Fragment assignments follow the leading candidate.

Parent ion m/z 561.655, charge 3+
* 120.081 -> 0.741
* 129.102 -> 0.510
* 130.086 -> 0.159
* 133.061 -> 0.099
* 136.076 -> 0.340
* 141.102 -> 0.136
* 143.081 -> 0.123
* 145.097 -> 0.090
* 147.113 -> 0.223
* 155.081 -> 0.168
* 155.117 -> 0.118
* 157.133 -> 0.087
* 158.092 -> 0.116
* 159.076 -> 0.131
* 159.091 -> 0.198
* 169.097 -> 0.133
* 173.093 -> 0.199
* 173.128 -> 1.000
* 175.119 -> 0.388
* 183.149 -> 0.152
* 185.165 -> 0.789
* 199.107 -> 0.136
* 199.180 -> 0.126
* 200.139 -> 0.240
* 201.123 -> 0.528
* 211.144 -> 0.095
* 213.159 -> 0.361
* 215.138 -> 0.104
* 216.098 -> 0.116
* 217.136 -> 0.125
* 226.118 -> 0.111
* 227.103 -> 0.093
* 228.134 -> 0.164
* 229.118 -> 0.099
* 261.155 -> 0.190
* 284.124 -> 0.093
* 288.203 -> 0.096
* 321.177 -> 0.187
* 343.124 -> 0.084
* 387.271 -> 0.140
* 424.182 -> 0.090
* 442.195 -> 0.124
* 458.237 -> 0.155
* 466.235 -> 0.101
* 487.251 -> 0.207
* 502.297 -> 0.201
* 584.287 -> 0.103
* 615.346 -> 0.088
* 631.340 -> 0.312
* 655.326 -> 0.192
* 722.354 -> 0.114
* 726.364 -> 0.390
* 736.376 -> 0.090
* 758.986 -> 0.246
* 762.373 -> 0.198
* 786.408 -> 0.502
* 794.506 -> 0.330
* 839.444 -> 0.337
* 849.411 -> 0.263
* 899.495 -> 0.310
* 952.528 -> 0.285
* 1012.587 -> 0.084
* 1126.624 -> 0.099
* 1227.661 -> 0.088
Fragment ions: y1 = 147.113; y3 = 321.177; y4 = 458.237; y7 = 786.408; y8 = 899.495; y9 = 1012.587; y10 = 1126.624; y11 = 1227.661; b2 = 213.159; y1-H2O = 129.102; y1-NH3 = 130.086; a2 = 185.165
Match: LVATATNLISQLHSSK
Match confidence: secure, 99%
Theoretical neutral mass: 1681.9363 Da
Matched intensity: 25%
Cleavages seen: 9 of 15
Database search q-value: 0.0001
Organism: Phaeocystis antarctica

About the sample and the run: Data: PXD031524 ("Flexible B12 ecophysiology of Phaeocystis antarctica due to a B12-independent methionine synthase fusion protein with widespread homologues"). This one is from Phaeocystis antarctica. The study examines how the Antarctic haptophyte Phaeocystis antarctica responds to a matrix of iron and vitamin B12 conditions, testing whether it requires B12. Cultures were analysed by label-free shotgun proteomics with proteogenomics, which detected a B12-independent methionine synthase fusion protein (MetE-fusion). The sample was digested using trypsin. Instrument for these spectra: Q Exactive.